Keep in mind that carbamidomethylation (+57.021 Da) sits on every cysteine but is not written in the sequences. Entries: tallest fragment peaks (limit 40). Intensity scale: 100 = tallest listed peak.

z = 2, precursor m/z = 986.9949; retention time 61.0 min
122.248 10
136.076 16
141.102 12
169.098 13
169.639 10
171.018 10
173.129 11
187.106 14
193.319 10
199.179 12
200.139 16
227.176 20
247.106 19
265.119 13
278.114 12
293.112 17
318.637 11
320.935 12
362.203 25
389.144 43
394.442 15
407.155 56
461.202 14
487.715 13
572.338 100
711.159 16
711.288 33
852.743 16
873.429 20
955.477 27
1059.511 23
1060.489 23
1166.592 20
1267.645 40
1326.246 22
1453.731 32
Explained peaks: immonium Y at 136.076, internal SV-H2O at 169.098, internal SV at 187.106, a2+ at 265.119, internal YN at 278.114, b2+ at 293.112, y3+ at 362.203, b3-H2O+ at 389.144, b3+ at 407.155, y5+ at 572.338, y11+ at 1166.592, y12+ at 1267.645
Hits:
1) EYNISVTSTAFTSPISQK [0.90]
Theoretical neutral mass: 1971.9789 Da
Error: -1.9 ppm
Backbone bonds with an ion: 6 of 17
Source protein: Uncharacterized protein LOC724126 (724126, A0A7M7LI86)
Taxon: Apis mellifera
Precursor neutral mass: 1971.975 Da
Order not shown by the fragments: E1-Y2, I4-V6, S8-S13, P14-I15, S16-K18

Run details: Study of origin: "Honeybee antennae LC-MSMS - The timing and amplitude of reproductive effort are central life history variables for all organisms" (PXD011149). Taxonomy: Apis mellifera. Proteolytic enzyme: trypsin. MS used: Q Exactive.